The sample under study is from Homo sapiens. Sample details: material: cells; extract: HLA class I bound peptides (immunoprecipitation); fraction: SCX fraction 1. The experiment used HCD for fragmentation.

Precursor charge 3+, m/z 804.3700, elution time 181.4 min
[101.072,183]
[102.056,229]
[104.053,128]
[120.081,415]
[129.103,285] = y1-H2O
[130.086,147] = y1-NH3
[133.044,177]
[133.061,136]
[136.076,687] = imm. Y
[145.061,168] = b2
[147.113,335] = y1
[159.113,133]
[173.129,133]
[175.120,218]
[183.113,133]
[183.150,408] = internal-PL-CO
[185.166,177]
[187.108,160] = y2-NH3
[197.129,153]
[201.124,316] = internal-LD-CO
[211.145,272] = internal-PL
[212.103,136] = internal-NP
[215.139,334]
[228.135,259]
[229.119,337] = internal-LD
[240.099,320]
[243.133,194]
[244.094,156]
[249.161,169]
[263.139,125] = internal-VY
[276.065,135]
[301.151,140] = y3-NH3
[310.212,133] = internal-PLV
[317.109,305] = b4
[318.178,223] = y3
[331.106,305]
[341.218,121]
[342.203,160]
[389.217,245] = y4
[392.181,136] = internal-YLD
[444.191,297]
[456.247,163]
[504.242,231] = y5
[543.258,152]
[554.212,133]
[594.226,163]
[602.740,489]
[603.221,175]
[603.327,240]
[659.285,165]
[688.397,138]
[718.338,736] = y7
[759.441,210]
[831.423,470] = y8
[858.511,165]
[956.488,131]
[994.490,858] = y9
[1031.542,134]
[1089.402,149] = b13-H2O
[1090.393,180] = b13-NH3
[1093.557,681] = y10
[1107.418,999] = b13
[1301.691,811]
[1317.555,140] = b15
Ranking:
#1 GSGDPSSSSSSGNPLVYLDVDANGK with an M+1 precursor (0.90)
Mods: none; Theoretical neutral mass: 2409.0932 Da; Share of listed intensity explained: 53%; Bond coverage: 11 of 24; Species: Homo sapiens